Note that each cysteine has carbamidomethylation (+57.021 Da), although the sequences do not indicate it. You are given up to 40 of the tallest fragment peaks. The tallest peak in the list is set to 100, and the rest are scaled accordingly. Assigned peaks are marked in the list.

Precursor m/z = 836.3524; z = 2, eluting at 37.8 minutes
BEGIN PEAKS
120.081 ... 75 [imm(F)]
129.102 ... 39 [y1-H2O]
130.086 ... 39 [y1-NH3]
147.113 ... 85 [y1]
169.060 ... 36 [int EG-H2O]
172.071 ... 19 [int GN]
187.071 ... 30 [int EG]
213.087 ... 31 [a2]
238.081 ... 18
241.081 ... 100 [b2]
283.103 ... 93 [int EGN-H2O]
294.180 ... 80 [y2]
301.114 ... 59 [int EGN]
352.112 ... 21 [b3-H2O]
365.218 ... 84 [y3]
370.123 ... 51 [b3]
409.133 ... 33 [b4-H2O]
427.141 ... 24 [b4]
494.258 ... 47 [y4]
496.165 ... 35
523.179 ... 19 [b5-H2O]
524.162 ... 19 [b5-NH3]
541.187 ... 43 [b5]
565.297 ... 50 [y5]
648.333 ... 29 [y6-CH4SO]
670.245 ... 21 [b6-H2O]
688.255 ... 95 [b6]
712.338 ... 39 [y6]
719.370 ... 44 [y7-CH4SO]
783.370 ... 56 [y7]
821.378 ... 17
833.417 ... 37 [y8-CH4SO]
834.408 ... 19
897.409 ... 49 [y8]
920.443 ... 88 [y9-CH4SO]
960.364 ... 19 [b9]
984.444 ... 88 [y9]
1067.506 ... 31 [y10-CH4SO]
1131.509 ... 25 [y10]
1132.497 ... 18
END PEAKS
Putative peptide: [Gln->pyro-Glu]-QEEGNFSNAM[Oxidation]AEAFK (0.99)
Modified residues: cyclisation to pyroglutamate on the N-terminus and oxidation on M10
Elemental formula: C71H102N18O27S
Precursor error: +1.2 ppm
Matched intensity: 94%
Backbone bonds with an ion: 13 of 14
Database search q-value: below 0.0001
Order not shown by the fragments: Q1-E2

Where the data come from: Digestion was done with trypsin. Tandem mass spectra were obtained on Q Exactive by means of HCD fragmentation.